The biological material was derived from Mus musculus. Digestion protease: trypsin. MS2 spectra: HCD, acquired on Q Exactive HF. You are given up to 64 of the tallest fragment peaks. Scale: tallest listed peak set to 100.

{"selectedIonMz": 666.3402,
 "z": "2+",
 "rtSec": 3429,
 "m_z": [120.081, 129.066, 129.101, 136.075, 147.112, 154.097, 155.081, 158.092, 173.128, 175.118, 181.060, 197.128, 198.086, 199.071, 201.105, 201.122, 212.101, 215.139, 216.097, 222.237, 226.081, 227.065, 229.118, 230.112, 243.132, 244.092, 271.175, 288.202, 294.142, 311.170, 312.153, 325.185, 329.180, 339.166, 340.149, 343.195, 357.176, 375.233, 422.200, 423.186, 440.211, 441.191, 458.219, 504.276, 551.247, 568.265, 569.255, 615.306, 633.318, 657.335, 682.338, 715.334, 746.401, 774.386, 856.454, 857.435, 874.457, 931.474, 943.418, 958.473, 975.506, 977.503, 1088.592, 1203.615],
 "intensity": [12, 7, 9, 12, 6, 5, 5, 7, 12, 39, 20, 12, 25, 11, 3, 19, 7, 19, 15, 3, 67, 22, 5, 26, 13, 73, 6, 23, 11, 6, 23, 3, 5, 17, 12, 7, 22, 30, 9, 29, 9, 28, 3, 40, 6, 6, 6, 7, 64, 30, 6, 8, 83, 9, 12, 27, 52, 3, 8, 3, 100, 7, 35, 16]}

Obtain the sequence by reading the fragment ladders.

From precursor m/z 666.3402 and charge 2+, the neutral mass comes to 1330.666 Da.

Start at 19.018 (water plus a proton) and follow the y series from the C-terminus:
y1 175.118: +156.100 = R
y2 288.202: +113.084 = L/I
y3 375.233: +87.031 = S
y4 504.276: +129.043 = E
y5 633.318: +129.042 = E
y6 746.401: +113.083 = L/I
y7 874.457: +128.056 = Q
y8 975.506: +101.049 = T
y9 1088.592: +113.086 = L/I
y10 1203.615: +115.023 = D
Remaining mass between the last y ion and MH+: 128.06 = Q

The b series is read from the N-terminus and starts from a proton (1.007):
b2 244.092: +243.085 = a gap that may be D + Q, or E + N, or G + W (this step gives no order)
b3 357.176: +113.084 = L/I
b4 458.219: +101.043 = T

Matched to QDITQLEESIR, 1330.673 Da calc. The masses do not tell L from I, so that choice is not read from the ladders.

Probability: 99%
Fragment ions: 975.51: y8+, 746.40: y6+, 244.09: b2+, 226.08: b2-H2O+, 633.32: y5+, 874.46: y7+, 504.28: y4+, 175.12: y1+, 1088.59: y9+, 657.34: parent-H2O++, 375.23: y3+, 441.19: b4-NH3+, 857.44: y7-NH3+, 230.11: internal TQ, 288.20: y2+, 227.07: b2-NH3+, 357.18: b3+, 201.12: internal SI, 215.14: internal IT, 339.17: b3-H2O+, 1203.62: y10+, 216.10: a2+, 243.13: internal LE, 173.13: internal SI-CO, 340.15: b3-NH3+, 197.13: internal IT-H2O, 856.45: y7-H2O+, 440.21: b4-H2O+, 158.09: y1-NH3+, 615.31: y5-H2O+, 212.10: internal TQ-H2O, 343.20: internal ITQ, 271.18: y2-NH3+, 568.27: b5-H2O+, 569.26: b5-NH3+, 682.34: b6-NH3+, 329.18: a3+, 229.12: internal DI, 325.19: internal ITQ-H2O, 958.47: y8-NH3+, 458.22: b4+